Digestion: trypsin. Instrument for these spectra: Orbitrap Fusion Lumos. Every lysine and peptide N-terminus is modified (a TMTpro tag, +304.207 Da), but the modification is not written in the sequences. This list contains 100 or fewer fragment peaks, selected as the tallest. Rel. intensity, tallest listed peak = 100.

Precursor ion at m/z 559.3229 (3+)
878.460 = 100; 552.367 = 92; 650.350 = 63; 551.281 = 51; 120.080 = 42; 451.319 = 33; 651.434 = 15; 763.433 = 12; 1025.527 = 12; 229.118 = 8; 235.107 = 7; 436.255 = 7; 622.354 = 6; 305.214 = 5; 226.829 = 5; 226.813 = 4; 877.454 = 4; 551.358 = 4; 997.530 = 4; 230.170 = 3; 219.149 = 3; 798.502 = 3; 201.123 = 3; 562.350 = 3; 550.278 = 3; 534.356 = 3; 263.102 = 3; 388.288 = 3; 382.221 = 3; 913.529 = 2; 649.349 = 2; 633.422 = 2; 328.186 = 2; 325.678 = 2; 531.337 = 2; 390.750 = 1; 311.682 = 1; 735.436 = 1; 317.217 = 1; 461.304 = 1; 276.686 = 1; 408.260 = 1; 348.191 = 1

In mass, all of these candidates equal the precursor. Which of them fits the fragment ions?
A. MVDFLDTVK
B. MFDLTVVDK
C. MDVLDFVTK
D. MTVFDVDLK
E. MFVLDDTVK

C fits best. The counts of b and y ions that match are 5 for A, 2 for B, 12 for C, 3 for D and 4 for E.

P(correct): 99%
Peak labels: F immonium (120.080), VT internal (201.123), LD internal (229.118), DF-CO internal (235.107), DF internal (263.102), y2++ (276.686), tag ion (305.214), y3-H2O++ (317.217), DVL internal (328.186), FVT internal (348.191), y4-H2O++ (390.750), a1 (408.260), b1 (436.255), y1 (451.319), y2-H2O (534.356), b2 (551.281), y2 (552.367), a3 (622.354), y3-H2O (633.422), b3 (650.350), y3 (651.434), a4 (735.436), b4 (763.433), y4 (798.502), b5 (878.460), y5 (913.529), a6 (997.530), b6 (1025.527)